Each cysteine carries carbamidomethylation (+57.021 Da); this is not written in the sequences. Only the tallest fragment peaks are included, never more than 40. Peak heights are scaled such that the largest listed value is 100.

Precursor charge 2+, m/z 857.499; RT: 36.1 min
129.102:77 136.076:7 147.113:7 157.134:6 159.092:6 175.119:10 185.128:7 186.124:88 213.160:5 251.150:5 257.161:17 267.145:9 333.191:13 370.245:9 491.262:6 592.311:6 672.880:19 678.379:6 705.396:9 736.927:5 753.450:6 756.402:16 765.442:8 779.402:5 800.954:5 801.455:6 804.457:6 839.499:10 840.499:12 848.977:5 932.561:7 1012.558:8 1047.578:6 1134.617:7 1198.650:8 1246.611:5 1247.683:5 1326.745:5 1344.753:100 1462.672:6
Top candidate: LAGKPLSDKVLTSAWK (very high, 99%)
Chemical formula: C79H132N20O22 | Protein: Conserved membrane protein (FRAAL5770, Q0RDR4) | Organism: Frankia alni | Measured neutral mass: 1712.983 Da | Order not shown by the fragments: S13-A14
Assigned peaks:
- 147.113: y1+
- 333.191: y2+
- 491.262: y4+
- 592.311: y5+
- 705.396: y6+
- 804.457: y7+
- 932.561: y8+
- 1047.578: y9+
- 1134.617: y10+
- 1247.683: y11+
- 1344.753: y12+
- 672.880: y12++
- 736.927: y13++
- 765.442: y14++
- 800.954: y15++
- 185.128: b2+
- 370.245: b4+
- 129.102: y1-H2O+
- 1326.745: y12-H2O+
- 157.134: a2+
- 848.977: precursor-NH3++
- 186.124: int GK
- 213.160: int VL
- 257.161: int AGK
- 159.092: Imm-W
- 801.455: y15++ 13C

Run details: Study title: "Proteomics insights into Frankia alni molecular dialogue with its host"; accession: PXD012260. Biological source: Frankia alni ACN14a. Proteins briefly run into SDS-PAGE, excised as a single band, trypsin-digested; peptides analysed by nanoLC-MS/MS on a Q Exactive HF. Sample conditions: strain: ACN14a. Proteins were digested with trypsin.